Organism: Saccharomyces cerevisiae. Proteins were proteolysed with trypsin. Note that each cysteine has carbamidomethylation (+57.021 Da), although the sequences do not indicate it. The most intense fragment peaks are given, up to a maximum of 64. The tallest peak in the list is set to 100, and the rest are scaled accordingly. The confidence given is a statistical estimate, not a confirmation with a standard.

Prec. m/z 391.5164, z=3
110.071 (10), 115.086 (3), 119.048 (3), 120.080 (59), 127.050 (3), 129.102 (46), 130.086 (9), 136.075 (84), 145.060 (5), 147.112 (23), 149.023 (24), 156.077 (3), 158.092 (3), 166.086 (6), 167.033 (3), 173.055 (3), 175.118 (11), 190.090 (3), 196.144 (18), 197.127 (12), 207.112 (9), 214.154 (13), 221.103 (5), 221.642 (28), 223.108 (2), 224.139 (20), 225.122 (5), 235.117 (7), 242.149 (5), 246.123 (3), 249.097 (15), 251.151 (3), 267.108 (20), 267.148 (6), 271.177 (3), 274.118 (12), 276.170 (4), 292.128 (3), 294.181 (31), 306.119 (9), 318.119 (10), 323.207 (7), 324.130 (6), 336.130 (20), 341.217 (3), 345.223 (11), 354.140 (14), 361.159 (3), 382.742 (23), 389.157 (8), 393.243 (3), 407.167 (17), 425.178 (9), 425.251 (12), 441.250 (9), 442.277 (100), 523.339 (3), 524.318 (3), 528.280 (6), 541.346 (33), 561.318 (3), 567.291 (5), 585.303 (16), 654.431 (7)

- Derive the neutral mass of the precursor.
  It comes to 1171.527 Da, via (m/z − 1.00728) × 3.

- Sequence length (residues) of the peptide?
  A total of 10 residues.

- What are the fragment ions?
  imm. H at 110.071, imm. F at 120.080, internal GS-H2O at 127.050, y1-H2O at 129.102, y1-NH3 at 130.086, imm. Y at 136.075, internal GS at 145.060, y1 at 147.112, b2-H2O at 249.097, b2 at 267.108, y2-H2O at 276.170, internal AYG at 292.128, y2 at 294.181, b3-H2O at 336.130, b3 at 354.140, b4-H2O at 407.167, b4 at 425.178, y3 at 441.250, y4 at 528.280, y5-H2O at 567.291, y5 at 585.303

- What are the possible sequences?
  EHSAYGSFFK
Reliability: 99%
Also possible: none
Probable co-eluting peptide: QLVPGLR, charge 2, m/z 391.75; its peaks: y1 at 175.118, b2 at 242.149, b3 at 341.217, y3 at 345.223, y4 at 442.277, y5 at 541.346, y6 at 654.431